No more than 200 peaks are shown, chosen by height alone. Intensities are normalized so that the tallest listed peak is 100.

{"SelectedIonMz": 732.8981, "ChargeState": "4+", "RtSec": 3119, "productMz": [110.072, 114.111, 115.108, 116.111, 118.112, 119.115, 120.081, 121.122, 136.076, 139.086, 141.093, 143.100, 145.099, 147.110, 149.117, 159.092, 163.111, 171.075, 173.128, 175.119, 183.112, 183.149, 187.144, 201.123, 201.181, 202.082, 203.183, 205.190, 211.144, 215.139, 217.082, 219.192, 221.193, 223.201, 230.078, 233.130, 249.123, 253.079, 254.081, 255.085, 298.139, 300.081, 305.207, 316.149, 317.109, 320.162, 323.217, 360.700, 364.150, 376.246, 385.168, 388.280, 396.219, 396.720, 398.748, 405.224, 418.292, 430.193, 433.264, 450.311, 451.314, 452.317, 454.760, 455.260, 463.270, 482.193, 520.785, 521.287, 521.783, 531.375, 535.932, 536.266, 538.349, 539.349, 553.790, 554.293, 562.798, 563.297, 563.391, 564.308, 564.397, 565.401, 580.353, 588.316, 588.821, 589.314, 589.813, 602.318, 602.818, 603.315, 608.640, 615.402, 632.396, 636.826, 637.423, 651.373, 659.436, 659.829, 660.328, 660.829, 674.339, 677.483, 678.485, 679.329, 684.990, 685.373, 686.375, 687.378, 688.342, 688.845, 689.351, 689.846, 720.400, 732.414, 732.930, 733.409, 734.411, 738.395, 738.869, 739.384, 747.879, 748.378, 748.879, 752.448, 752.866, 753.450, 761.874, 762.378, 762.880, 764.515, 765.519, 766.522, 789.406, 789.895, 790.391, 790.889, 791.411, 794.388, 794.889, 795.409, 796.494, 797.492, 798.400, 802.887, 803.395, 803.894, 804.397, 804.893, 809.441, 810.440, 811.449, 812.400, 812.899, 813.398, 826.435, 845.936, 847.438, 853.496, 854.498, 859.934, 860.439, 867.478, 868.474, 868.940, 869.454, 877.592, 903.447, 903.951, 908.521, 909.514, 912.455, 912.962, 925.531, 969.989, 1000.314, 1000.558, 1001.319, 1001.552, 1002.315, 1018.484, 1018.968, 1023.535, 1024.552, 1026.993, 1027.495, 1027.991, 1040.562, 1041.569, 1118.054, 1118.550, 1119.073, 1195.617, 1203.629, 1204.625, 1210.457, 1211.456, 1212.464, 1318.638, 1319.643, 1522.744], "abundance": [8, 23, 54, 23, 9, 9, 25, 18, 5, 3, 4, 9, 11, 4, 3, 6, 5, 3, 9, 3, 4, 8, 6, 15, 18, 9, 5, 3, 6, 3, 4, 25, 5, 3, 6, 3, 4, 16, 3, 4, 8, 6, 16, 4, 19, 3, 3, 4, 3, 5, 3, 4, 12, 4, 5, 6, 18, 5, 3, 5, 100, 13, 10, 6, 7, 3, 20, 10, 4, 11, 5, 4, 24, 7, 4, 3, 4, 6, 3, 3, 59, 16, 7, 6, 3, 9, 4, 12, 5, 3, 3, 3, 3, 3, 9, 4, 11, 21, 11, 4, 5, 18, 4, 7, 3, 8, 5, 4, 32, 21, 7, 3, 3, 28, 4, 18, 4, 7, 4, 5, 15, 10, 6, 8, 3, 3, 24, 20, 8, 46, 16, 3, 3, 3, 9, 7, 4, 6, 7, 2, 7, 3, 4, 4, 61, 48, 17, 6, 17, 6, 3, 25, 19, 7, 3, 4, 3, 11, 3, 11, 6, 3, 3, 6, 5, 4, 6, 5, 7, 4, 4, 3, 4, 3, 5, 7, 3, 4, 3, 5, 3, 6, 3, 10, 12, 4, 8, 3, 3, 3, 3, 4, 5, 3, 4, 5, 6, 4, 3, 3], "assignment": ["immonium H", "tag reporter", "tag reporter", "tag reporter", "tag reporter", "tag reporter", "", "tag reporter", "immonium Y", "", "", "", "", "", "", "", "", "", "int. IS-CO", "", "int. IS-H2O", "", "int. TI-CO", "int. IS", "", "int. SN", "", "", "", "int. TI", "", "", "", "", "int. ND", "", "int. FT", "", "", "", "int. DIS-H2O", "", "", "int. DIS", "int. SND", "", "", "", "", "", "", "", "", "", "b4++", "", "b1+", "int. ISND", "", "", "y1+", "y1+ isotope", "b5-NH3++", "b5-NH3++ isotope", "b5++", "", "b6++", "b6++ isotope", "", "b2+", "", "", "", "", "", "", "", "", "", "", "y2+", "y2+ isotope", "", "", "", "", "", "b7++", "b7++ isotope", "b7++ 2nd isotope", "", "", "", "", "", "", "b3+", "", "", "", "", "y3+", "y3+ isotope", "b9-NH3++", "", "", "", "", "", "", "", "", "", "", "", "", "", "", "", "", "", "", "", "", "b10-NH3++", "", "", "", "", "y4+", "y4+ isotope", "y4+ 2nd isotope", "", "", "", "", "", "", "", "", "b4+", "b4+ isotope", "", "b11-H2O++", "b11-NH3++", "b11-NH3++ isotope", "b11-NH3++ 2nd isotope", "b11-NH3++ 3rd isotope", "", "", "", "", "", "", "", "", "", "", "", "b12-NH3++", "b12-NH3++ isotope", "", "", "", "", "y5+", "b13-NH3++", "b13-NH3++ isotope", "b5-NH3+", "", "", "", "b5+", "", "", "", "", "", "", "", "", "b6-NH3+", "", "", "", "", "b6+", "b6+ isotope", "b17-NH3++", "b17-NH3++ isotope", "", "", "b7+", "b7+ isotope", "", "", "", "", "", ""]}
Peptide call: (itraq8)-IIQHEDYNGFTISNDISLLK(itraq8), probability 0.60; or (itraq8)-IIQHEDYNGFTLSNDISLLK(itraq8), probability 0.40
Precursor neutral mass: 2927.563 Da

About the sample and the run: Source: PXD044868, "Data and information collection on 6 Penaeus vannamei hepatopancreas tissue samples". The sample was taken from Penaeus vannamei. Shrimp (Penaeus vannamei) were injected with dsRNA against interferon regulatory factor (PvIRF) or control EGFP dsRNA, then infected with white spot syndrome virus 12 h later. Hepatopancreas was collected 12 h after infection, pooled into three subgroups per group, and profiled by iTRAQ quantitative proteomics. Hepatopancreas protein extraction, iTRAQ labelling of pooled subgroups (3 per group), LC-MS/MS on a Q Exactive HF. The sample: material: hepatopancreas; treatment: white spot syndrome virus infection; time: 12 h post infection. Digestion enzyme: trypsin. The instrument was Q Exactive HF.